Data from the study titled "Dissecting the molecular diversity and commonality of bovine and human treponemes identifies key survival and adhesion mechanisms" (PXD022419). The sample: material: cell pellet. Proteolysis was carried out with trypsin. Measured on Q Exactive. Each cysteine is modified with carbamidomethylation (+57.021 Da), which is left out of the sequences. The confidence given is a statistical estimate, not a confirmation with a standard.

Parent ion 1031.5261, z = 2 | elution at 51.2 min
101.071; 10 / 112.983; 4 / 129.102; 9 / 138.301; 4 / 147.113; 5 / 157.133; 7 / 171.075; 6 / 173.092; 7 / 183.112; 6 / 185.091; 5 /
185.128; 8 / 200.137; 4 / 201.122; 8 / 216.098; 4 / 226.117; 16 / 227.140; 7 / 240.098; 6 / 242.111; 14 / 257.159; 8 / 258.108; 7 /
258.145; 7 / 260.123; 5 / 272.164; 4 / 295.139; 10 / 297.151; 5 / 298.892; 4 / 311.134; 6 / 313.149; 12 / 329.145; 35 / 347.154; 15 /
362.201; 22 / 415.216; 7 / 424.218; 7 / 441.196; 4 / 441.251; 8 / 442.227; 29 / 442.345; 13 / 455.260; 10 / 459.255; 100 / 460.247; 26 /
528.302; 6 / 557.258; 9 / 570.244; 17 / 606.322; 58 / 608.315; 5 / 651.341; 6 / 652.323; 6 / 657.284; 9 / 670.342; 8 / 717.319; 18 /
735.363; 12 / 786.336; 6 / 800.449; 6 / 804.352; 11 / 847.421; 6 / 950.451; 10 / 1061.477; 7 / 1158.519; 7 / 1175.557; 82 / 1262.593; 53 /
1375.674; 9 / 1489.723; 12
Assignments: 101.07 is immonium Q; 129.10 is y1-H2O; 147.11 is y1; 157.13 is internal-AL-CO; 173.09 is internal-TA; 183.11 is b2-H2O; 185.09 is internal-SP; 185.13 is internal-AL; 201.12 is b2; 216.10 is internal-QS; 226.12 is internal-PQ; 240.10 is internal-QE-H2O; 242.11 is internal-STA-H2O; 257.16 is y2-H2O; 258.11 is internal-QE; 258.15 is y2-NH3; 260.12 is internal-STA; 295.14 is internal-SPQ-H2O; 313.15 is internal-SPQ; 347.15 is internal-SSTA; 362.20 is y3; 442.23 is b5-H2O; 459.26 is y4; 606.32 is y5; 670.34 is b7-NH3; 717.32 is internal-PQSQEF; 735.36 is y6; 800.45 is b8; 950.45 is y8; 1061.48 is y9-NH3; 1175.56 is y10; 1262.59 is y11; 1375.67 is y12; 1489.72 is y13
Proposed peptides:
1. LSSTALNISPQSQEFPSQK 99%
PTMs: none; Calculated monoisotopic mass: 2061.0378 Da; Error: -0.1 ppm; Backbone bonds with an ion: 11 of 18; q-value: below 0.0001; Order not shown by the fragments: L1-S2, S3-L6, P10-Q11, S12-Q13, S17-Q18